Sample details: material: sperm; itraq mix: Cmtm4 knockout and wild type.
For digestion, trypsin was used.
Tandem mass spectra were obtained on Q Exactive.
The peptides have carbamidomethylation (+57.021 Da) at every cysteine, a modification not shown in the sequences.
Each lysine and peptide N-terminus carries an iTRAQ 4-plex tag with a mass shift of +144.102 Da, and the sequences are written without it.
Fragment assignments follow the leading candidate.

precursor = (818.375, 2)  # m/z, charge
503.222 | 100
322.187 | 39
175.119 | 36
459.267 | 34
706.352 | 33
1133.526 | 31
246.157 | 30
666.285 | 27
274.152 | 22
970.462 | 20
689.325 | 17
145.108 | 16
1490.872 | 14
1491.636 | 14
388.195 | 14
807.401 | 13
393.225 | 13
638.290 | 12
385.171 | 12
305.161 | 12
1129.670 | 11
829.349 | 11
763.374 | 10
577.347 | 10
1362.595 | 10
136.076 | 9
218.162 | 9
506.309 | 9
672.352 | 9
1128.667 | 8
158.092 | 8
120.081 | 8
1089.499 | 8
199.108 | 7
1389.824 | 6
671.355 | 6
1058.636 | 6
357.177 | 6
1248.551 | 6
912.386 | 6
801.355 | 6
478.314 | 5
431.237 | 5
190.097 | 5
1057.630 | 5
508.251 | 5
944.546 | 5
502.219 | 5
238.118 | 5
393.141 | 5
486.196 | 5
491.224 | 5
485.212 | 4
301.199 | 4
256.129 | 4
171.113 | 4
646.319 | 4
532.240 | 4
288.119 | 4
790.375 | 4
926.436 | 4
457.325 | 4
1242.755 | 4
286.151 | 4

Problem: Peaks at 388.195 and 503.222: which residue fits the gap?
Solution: The separation is 115.027, consistent with aspartate (D) at residue mass 115.027.

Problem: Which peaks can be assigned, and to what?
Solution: 503.222 b3, 322.187 y2, 175.119 y1, 706.352 y6, 1133.526 y9, 246.157 a1, 666.285 b4, 274.152 b1, 970.462 y8, 689.325 y6-NH3, 145.108 intact tag, 388.195 b2, 807.401 y7, 638.290 a4, 385.171 PTGE internal, 305.161 y2-NH3, 829.349 b5, 1362.595 y11, 136.076 imm. Y, 158.092 y1-NH3, 120.081 imm. F, 199.108 TP internal, 357.177 TPTG internal, 1248.551 y10, 912.386 b6-H2O, 801.355 a5, 508.251 y4, 238.118 PTG-H2O internal, 393.141 NDY internal, 486.196 b3-NH3, 491.224 y4-NH3, 485.212 b3-H2O, 256.129 PTG internal, 171.113 TP-CO internal, 532.240 PTGEF internal, 288.119 TGE internal, 790.375 y7-NH3

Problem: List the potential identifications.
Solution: ENDYYTPTGEFR (firm)

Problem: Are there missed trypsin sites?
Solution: It has none.

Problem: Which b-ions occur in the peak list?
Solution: b1, b2, b3, b4 and b5.